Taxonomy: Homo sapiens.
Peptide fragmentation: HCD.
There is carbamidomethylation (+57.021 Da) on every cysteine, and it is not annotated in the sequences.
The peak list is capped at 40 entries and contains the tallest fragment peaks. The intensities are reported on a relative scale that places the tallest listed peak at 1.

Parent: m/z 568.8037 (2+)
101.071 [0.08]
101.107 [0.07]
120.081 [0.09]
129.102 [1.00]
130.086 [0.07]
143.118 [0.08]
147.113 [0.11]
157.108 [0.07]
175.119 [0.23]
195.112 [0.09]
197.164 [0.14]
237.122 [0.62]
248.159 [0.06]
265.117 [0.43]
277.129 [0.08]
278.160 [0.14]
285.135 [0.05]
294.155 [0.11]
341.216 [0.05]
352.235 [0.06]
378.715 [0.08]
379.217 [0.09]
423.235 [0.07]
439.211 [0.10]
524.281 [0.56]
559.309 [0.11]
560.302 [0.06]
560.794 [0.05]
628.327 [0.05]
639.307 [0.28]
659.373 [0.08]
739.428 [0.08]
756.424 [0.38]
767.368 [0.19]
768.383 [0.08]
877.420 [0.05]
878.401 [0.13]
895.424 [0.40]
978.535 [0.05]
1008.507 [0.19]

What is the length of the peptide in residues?
Length: 9 residues.

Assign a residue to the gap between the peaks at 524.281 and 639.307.
The residue mass of asparagine (N) with deamidation is 115.027, which matches the gap of 115.026.

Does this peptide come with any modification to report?
Yes. Modification(s): deamidation on N5.

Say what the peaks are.
101.071 imm Q
101.107 a1
120.081 imm F
157.108 y1-H2O
175.119 y1
352.235 b3-H2O
423.235 y3
439.211 y7-H2O^2
524.281 y4
639.307 y5
767.368 y6
877.420 y7-H2O
878.401 y7-NH3
895.424 y7
1008.507 y8

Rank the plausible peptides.
KIQQN[Deamidated]TFTR
Posterior probability: 0.99

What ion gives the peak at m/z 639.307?
mz=639.307; ion=y5; description=the last 5 residues (NTFTR), charge 1+

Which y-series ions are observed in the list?
y1, y3, y4, y5, y6, y7 and y8.